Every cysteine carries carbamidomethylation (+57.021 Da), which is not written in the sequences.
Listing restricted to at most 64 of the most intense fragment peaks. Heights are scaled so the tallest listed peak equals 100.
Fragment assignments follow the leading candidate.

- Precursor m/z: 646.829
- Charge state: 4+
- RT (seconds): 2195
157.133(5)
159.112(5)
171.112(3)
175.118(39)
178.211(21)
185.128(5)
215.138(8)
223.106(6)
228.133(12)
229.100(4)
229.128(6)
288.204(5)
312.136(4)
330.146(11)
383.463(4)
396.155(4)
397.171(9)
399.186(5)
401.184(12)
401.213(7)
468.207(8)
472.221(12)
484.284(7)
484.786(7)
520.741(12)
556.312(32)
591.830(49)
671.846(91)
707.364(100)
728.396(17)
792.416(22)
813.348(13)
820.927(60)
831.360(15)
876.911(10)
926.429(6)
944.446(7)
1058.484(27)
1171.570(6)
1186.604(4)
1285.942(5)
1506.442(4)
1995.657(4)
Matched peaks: [(175.118, "y1 +R"), (484.284, "y8^2"), (556.312, "y10^2 +GS"), (591.830, "y11^2 +A"), (671.846, "y12^2 +C"), (707.364, "y13^2 +A"), (792.416, "y15^2 +GL"), (820.927, "y16^2 +G"), (831.360, "b8"), (944.446, "b9 +L"), (1058.484, "b11 +GG"), (1171.570, "b12 +L"), (228.133, "y4-17^2"), (813.348, "b8-18"), (926.429, "b9-18"), (520.741, "b11-18^2"), (157.133, "LA-28 internal"), (171.112, "LG internal"), (185.128, "LA internal"), (215.138, "TL internal"), (484.786, "y8^2 isotope")]
Shortlist:
* GSEHYVGTLGGLACAGSPIREPVTR (90%)
Mods: only the fixed ones; Formula: C110H178N34O36S; Share of listed intensity explained: 76%; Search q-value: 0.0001; Precursor neutral mass: 2583.287 Da

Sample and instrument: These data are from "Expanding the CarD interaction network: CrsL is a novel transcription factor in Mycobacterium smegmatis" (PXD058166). The sample is from Mycolicibacterium smegmatis. Experimental condition: material: cells; genotype: ApeB-FLAG; treatment: anhydrotetracycline induction; dose: 10 ng/mL anhydrotetracycline; time: stationary phase (24 h); medium: Middlebrook 7H9 with 0.2% glycerol and 0.05% Tween 80; extract: anti-FLAG immunoprecipitation eluate. Enzyme used for proteolysis: trypsin. Mass spectrometer: Orbitrap Fusion Lumos. Fragmentation method: HCD.